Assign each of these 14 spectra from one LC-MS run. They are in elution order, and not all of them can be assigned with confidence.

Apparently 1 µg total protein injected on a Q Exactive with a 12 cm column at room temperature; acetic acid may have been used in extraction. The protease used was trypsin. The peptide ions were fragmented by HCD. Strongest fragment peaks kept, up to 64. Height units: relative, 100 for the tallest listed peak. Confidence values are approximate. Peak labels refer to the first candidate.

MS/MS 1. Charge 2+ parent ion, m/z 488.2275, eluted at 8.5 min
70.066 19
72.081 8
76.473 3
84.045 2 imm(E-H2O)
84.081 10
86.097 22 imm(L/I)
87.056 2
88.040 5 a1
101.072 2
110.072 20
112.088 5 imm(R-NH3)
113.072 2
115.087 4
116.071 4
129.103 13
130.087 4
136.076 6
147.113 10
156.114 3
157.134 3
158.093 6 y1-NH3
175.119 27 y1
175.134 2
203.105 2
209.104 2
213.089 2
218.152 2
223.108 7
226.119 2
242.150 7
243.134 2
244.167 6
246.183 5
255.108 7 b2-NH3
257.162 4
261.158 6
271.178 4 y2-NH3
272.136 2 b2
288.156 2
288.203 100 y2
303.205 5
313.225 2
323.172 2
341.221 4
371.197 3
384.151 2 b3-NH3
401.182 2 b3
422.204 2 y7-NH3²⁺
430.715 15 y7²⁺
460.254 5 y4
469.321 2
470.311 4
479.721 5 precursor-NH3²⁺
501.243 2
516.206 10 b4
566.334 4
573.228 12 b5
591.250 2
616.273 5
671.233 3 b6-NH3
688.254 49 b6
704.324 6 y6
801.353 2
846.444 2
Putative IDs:
1. DREDGDLR 99%
Formula: C37H62N14O17; Matched intensity: 59%; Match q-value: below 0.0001

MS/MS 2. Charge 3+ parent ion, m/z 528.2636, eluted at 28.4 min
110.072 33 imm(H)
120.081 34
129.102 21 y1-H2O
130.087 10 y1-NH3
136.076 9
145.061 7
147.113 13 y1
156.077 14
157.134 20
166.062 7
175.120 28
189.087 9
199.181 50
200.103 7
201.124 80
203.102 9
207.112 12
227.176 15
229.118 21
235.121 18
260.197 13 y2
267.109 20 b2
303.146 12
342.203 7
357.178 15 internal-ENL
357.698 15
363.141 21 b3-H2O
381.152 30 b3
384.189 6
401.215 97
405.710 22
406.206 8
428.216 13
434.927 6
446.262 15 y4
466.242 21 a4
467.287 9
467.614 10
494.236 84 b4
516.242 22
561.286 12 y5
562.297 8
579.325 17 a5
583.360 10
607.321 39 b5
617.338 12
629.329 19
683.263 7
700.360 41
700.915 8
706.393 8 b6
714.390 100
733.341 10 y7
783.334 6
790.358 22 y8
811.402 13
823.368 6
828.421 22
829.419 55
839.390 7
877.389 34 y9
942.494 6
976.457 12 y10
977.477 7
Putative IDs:
1. HENLIVSGGDDGELK 99%
Formula: C66H107N19O26; Matched intensity: 33%; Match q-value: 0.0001

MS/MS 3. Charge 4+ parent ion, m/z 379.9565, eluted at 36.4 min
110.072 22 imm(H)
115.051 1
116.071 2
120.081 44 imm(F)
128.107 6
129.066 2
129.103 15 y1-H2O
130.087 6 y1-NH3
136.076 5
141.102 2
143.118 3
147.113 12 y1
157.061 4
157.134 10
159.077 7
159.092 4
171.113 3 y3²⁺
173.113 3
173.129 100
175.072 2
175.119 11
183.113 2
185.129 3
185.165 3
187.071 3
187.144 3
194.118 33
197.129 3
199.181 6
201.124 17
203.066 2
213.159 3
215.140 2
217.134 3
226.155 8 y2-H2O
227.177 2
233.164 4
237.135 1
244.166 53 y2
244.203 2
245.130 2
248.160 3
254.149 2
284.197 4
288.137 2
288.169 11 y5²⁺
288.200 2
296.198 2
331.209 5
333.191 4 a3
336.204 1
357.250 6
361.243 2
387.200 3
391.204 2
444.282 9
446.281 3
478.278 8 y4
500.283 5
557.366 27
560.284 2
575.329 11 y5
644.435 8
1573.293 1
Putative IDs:
1. NVFGANEIPPHPPK 90%
Formula: C70H105N19O19; Matched intensity: 36%; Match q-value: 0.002

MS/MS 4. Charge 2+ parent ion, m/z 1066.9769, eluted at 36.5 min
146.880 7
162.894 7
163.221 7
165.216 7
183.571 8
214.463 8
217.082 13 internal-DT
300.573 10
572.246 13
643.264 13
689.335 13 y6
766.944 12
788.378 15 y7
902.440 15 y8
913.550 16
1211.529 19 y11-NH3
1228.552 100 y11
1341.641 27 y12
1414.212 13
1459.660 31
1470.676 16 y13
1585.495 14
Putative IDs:
1. MDTSEVELPNDNVNEQGNK 90%
Formula: C85H137N25O37S; Matched intensity: 57%; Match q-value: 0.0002

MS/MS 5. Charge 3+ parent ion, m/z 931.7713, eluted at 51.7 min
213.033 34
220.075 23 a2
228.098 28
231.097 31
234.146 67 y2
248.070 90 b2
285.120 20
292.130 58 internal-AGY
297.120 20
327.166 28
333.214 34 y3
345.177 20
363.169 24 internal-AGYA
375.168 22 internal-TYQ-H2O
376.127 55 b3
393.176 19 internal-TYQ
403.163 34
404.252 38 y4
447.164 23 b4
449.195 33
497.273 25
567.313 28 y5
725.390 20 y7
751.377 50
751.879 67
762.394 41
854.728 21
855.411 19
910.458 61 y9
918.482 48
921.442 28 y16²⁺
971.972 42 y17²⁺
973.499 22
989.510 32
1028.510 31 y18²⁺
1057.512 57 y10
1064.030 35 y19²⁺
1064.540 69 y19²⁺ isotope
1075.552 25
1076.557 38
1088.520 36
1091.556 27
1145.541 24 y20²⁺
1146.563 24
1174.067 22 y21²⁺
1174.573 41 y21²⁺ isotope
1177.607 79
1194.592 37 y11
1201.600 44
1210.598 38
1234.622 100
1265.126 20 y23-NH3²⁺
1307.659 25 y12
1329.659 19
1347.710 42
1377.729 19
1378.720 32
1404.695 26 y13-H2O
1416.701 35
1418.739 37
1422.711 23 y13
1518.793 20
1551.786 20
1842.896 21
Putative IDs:
1. SC(cam)QAGYALTYQQDLHFGQSAYAVSK 99%
Formula: C123H181N33O40S; Matched intensity: 46%; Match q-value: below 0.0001
Probably mixed in: SASVVAIGSTAGVTLVC(cam)NR [z=2] - b4 345.177, y3 449.195, y6 762.394, y8 918.482, y11 1177.607, y12 1234.622, y13 1347.710, y14 1418.739

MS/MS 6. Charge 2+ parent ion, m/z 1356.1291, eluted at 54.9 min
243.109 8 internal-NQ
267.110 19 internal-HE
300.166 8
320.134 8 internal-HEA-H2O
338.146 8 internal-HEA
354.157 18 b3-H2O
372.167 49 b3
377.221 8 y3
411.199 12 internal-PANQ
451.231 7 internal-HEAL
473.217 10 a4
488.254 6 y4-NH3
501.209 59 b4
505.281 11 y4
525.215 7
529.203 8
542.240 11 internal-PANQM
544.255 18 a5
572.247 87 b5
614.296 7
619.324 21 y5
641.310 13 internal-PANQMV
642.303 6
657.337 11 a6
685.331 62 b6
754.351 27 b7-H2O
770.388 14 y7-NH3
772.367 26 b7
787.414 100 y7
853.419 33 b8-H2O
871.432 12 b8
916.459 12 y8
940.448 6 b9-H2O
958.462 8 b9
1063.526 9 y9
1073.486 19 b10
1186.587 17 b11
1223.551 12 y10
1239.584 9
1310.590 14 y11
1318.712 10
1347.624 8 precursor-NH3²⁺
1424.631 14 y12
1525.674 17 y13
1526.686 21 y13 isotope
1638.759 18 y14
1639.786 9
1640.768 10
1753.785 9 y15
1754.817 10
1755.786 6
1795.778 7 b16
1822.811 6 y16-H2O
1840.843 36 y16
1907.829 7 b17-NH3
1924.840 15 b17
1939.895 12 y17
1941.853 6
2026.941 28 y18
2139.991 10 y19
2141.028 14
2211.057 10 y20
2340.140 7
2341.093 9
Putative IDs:
1. AYHEALSVSDITNSC(cam)FEPANQMVK 99%
Formula: C116H179N31O40S2; Matched intensity: 88%; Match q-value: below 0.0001

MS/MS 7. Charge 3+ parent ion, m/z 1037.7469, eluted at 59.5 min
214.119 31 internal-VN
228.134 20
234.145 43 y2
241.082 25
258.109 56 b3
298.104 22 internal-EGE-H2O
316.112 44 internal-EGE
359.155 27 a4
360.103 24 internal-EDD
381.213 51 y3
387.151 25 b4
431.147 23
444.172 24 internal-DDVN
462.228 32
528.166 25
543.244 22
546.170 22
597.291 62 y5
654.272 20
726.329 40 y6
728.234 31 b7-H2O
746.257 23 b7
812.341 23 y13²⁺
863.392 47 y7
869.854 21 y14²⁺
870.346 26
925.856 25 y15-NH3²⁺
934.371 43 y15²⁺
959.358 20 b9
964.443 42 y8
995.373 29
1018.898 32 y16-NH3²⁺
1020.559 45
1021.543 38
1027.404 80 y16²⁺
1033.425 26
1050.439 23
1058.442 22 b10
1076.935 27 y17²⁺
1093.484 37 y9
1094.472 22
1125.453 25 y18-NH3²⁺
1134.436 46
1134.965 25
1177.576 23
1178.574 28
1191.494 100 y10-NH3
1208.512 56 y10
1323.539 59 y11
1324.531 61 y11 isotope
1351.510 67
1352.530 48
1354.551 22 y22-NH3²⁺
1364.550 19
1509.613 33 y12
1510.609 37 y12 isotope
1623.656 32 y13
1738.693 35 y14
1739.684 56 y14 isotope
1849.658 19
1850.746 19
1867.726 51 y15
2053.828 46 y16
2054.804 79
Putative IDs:
1. AEGEEDDVNVWEDNWDDETHESEFSK 99%
Formula: C131H179N33O56; Matched intensity: 67%; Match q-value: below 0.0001

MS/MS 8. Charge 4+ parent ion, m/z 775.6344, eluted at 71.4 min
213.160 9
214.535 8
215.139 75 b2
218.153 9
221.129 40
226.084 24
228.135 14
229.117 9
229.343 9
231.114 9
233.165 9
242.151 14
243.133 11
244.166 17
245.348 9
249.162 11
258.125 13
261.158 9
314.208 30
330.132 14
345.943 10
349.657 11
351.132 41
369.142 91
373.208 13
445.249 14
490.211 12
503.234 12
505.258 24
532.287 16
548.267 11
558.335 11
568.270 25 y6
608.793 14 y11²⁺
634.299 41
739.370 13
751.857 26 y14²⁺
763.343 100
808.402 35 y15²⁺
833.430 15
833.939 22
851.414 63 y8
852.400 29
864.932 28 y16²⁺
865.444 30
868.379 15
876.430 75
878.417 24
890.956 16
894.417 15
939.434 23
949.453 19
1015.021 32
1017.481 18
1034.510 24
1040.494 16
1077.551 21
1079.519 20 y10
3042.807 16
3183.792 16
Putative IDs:
1. TLYGYDLSGSSNLILTQGHLDPWSGGGYK 90%
Formula: C140H207N35O45; Matched intensity: 20%; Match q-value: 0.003

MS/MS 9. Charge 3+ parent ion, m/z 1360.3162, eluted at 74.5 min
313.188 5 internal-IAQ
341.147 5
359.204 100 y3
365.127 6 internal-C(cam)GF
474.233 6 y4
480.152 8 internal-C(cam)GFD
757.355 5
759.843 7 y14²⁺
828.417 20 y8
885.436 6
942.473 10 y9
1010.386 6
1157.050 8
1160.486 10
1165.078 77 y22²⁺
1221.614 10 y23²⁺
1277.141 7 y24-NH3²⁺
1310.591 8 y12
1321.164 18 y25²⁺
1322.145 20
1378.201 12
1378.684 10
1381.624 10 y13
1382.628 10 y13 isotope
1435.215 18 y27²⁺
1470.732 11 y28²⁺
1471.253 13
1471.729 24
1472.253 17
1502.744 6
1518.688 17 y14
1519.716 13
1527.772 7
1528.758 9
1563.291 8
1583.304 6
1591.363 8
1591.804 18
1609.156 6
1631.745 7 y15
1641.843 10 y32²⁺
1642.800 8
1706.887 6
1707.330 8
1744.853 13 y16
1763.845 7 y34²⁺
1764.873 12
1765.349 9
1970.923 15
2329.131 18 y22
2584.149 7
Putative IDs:
1. STC(cam)GFDETGALADIAQIPEGSTILLHAC(cam)AHNPTGVDPSR 90%
Formula: C172H272N50O61S2; Matched intensity: 59%; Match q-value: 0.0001

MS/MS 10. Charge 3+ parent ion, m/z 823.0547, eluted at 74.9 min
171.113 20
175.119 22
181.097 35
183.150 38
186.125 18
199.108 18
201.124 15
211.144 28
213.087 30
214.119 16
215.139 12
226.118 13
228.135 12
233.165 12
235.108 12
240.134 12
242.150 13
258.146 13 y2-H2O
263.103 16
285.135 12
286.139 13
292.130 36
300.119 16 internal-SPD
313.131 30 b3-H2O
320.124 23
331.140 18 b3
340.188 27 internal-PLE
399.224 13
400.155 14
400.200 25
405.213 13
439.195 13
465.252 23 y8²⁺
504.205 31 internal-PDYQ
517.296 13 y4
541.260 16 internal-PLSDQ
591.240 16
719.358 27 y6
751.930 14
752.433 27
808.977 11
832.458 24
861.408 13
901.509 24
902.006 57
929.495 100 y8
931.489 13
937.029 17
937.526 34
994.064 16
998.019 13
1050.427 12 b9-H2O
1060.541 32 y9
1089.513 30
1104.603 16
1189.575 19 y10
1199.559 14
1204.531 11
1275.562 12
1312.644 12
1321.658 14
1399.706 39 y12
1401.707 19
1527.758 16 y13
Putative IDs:
1. GSWFSPDYQPLEMPLSDQIEK 90%
Formula: C112H163N25O36S; Matched intensity: 32%; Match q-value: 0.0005

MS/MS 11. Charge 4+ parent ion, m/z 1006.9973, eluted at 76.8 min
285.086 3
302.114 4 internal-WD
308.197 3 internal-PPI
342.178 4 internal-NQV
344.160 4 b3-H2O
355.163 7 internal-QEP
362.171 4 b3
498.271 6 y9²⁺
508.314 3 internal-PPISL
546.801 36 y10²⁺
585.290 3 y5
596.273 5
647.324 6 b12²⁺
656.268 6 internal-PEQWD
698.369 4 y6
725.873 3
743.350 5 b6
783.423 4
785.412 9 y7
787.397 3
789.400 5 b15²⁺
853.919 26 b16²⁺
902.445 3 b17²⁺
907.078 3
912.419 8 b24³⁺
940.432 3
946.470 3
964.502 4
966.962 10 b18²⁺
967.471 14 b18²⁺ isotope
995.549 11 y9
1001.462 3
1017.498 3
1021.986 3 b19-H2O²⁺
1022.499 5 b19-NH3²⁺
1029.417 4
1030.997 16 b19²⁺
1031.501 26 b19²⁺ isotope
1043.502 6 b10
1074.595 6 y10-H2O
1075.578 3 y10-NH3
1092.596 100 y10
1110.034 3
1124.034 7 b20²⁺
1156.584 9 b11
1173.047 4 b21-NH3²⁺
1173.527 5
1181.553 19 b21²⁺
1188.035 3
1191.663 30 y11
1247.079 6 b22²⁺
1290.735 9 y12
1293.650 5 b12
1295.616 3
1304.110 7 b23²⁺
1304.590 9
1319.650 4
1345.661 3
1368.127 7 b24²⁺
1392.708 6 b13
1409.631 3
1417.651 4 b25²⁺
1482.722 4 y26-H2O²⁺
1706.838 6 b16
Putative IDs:
1. (ac)-ATFPHFGTAAIHVGQEPEQWDMNQVVPPISLSSTYK 99%
Formula: C183H270N46O55S; Matched intensity: 86%; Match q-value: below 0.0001

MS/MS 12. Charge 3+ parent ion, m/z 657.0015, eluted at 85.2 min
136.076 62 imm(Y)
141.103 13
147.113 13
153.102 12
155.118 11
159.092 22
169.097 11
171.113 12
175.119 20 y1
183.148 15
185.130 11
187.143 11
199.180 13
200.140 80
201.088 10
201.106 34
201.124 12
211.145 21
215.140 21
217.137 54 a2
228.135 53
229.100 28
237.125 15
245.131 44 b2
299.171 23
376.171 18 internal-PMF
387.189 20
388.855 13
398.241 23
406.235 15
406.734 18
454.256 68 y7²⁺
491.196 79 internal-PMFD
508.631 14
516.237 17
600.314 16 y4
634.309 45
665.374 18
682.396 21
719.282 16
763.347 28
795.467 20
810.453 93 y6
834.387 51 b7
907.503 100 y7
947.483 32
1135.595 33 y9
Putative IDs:
1. MIVPMFDPMPPLYYVR 90%
Formula: C94H141N19O21S3; Matched intensity: 46%; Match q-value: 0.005
Probably mixed in: NIAVGGGLLLLLAETQEEK [z=3] - y1 147.113, b2 228.135, b3 299.171, b4 398.241, y6 763.347, b9 795.467

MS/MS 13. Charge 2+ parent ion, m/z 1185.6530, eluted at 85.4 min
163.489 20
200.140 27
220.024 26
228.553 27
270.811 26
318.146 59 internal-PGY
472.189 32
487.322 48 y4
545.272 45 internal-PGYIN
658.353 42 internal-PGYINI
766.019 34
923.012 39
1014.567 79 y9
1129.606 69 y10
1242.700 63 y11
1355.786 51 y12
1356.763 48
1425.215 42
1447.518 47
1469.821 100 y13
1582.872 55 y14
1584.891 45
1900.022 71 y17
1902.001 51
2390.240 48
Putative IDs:
1. VLNGSPGYINILDGLNGWQLVK 90%
Formula: C109H172N28O31; Matched intensity: 57%; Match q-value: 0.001

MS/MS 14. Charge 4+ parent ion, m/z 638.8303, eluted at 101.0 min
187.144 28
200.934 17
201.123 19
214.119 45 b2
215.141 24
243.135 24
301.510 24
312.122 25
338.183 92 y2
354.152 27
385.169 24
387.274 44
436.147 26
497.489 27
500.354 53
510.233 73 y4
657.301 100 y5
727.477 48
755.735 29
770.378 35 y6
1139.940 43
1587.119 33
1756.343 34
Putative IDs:
1. VNISNLAPTVISSDLEELFGDYR 60%
2. something unlisted 40%